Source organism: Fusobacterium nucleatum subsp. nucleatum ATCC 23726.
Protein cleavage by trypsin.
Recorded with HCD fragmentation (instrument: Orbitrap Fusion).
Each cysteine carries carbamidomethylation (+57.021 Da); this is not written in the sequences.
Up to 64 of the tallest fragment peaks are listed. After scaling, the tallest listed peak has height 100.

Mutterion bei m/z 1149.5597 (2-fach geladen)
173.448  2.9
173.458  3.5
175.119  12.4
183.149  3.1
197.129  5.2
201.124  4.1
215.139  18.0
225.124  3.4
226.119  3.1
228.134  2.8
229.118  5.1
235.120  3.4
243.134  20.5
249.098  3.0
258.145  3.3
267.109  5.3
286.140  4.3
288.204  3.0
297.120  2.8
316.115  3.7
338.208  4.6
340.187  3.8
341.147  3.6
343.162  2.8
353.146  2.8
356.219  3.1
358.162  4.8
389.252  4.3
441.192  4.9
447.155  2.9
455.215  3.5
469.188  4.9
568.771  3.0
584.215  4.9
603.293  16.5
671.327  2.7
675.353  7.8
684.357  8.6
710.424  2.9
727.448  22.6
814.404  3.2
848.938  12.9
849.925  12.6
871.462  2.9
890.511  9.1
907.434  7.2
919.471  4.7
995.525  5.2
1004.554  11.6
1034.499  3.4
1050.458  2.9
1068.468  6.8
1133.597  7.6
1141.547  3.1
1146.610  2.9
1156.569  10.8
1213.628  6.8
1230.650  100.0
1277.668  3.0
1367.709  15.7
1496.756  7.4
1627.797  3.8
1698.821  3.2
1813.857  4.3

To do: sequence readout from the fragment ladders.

Neutral precursor mass: 2297.105 Da, from m/z 1149.5597 at charge 2+.

Beginning at water plus a proton (19.018), read the y ions from the C-terminus:
y1 175.119: +156.101 = R
y2 288.204: +113.085 = L/I
y3 389.252: +101.048 = T
y? 727.448: +338.196 = unidentified residues
y? 890.511: +163.063 = Y
y? 1004.554: +114.043 = N
y? 1133.597: +129.043 = E
y? 1230.650: +97.053 = P
y? 1367.709: +137.059 = H
y? 1496.756: +129.047 = E
y? 1627.797: +131.041 = M
y? 1698.821: +71.024 = A
y? 1813.857: +115.036 = D
Going from the last y ion to the whole peptide (MH+): 484.26 = unidentified residues

Beginning at a proton (1.007), read the b ions from the N-terminus:
b2 243.134: +242.127 = a gap consistent with E + L/I, or K + N
b3 356.219: +113.085 = L/I
b? 671.327: +315.108 = a gap consistent with E + W
b? 1068.468: +397.141 = unidentified residues

Between the cleavages of b 356.219 and y 1813.857, by the precursor mass: 129.04 = E

Combined: [gap 242.127]LEDAMEHPENY[gap 338.196]TLR. These steps give only the mass of each gap. L is written for L/I.

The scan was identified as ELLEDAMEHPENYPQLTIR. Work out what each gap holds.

The gap of 242.127 is EL, calculated 242.127.
The gap of 338.196 is PQL, calculated 338.195.
Peptide mass: 2297.100 Da (calculated).

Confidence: 99%
Ions assigned: 175.12 y1, 288.20 y2, 389.25 y3, 727.45 y6, 890.51 y7, 1004.55 y8, 1133.60 y9, 1230.65 y10, 1367.71 y11, 684.36 y11++, 1496.76 y12, 1627.80 y13, 814.40 y13++, 1698.82 y14, 849.93 y14++, 1813.86 y15, 907.43 y15++, 243.13 b2, 356.22 b3, 671.33 b6, 1068.47 b9, 710.42 y6-NH3, 1213.63 y10-NH3, 675.35 y11-H2O++, 225.12 b2-H2O, 338.21 b3-H2O, 1050.46 b9-H2O, 215.14 a2, 226.12 int. PQ, 235.12 int. HP, 249.10 int. EH-H2O, 267.11 int. EH, 316.12 int. EDA, 341.15 int. PEN, 358.16 int. LED, 447.16 int. EDAM, 469.19 int. AMEH